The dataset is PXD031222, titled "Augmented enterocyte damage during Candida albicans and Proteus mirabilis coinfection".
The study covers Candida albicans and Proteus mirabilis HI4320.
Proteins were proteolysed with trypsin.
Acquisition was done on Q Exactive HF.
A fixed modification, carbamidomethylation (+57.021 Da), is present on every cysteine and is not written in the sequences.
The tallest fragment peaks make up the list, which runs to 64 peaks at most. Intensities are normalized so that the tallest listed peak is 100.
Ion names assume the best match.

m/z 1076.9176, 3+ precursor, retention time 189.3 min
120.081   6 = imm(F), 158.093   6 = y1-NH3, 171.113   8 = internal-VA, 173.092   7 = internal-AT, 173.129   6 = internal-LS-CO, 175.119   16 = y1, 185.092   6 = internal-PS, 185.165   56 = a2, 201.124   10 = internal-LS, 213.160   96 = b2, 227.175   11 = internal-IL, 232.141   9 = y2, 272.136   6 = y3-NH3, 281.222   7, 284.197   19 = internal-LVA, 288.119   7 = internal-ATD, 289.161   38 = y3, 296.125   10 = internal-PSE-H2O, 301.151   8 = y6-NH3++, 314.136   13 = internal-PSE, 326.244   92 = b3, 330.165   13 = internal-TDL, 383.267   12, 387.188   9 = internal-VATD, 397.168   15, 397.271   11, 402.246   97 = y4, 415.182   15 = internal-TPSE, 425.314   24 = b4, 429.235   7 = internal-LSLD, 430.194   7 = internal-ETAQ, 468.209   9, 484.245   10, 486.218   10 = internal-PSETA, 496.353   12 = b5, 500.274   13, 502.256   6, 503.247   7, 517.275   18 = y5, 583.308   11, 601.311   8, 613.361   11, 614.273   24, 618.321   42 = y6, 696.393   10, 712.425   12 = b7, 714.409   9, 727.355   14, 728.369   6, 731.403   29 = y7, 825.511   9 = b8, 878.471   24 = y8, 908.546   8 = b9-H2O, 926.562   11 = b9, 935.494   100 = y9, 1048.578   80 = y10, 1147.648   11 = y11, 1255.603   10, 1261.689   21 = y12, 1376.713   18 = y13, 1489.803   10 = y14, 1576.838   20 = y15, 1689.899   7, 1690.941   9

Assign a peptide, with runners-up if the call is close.
VILVATDLTPSETAQLSLDNVLGFITDLGGR
Assignment confidence: confident, 99%